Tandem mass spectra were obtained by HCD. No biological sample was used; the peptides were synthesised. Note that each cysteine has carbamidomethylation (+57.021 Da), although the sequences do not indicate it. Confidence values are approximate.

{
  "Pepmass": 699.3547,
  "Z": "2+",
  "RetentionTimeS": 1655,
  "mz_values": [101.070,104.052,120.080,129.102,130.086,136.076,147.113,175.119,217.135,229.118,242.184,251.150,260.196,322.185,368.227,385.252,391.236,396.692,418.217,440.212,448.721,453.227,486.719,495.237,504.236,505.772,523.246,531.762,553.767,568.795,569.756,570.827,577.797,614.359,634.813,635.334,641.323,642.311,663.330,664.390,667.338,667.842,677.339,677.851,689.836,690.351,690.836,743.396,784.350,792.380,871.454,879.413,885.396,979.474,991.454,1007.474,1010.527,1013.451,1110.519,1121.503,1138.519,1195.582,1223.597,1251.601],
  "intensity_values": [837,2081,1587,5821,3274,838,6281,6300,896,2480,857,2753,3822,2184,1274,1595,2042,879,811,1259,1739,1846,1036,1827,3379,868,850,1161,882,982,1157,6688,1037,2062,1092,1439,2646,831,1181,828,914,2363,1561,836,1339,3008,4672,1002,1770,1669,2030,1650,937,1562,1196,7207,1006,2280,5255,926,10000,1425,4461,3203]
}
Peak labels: {"y1 +K": 147.113, "y2 +I": 260.196, "y3 +M": 391.236, "y9^2": 568.795, "b3 +FNR": 418.217, "b6 +CIT": 792.380, "b6^2": 396.692, "b7 +S": 879.413, "b7^2": 440.212, "b8 +Q": 1007.474, "b8^2": 504.236, "b9 +M": 1138.519, "b9^2": 569.756, "b10 +I": 1251.601, "y1-18": 129.102, "y1-17": 130.086, "y2-18": 242.184, "b8-18^2": 495.237, "b9-17": 1121.503, "a8": 979.474, "a9": 1110.519, "a10": 1223.597, "p-18^2": 690.351, "p-17^2": 690.836, "Imm-Q": 101.070, "Imm-M": 104.052, "Imm-F": 120.080}
Putative IDs:
1) FNRCITSQMIK - 0.99
Share of listed intensity explained: 56%
Observed mass: 1396.695 Da
Stretches of unproven order: F1-N2, C4-T6